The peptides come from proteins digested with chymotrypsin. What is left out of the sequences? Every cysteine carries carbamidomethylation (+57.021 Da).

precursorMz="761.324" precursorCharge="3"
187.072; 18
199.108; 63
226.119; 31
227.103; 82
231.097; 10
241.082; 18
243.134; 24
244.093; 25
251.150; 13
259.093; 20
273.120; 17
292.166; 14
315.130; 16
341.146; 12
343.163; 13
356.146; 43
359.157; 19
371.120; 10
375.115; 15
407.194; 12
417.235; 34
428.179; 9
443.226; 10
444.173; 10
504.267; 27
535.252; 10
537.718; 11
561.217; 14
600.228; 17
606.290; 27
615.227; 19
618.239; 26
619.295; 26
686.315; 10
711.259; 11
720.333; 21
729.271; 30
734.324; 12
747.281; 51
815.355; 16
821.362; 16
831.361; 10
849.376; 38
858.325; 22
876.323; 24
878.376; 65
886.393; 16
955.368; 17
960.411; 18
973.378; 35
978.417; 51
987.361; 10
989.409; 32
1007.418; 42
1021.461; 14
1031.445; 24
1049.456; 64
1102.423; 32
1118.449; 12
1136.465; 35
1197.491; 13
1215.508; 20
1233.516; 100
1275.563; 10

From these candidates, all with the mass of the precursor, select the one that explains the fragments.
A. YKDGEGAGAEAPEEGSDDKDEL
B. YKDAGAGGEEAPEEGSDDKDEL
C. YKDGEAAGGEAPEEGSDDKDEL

Choose B, YKDAGAGGEEAPEEGSDDKDEL. The b and y ion matches total 14 for A, 17 for B and 14 for C.

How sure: 0.99
Ion assignments: [(504.267, "y4"), (619.295, "y5"), (734.324, "y6"), (821.362, "y7"), (878.376, "y8"), (1007.418, "y9"), (1136.465, "y10"), (1233.516, "y11"), (292.166, "b2"), (407.194, "b3"), (535.252, "b5"), (606.290, "b6"), (720.333, "b8"), (849.376, "b9"), (978.417, "b10"), (1049.456, "b11"), (1275.563, "b13"), (243.134, "y2-H2O"), (989.409, "y9-H2O"), (1118.449, "y10-H2O"), (1215.508, "y11-H2O"), (831.361, "b9-H2O"), (960.411, "b10-H2O"), (1031.445, "b11-H2O"), (1021.461, "a11"), (187.072, "DA internal"), (199.108, "PE-CO internal"), (227.103, "PE internal"), (231.097, "EE-CO internal"), (241.082, "EE-H2O internal"), (244.093, "DAG internal"), (259.093, "EE internal"), (315.130, "DAGA internal"), (356.146, "PEE internal"), (359.157, "DDK internal"), (375.115, "GSDD internal"), (615.227, "PEEGSD internal")]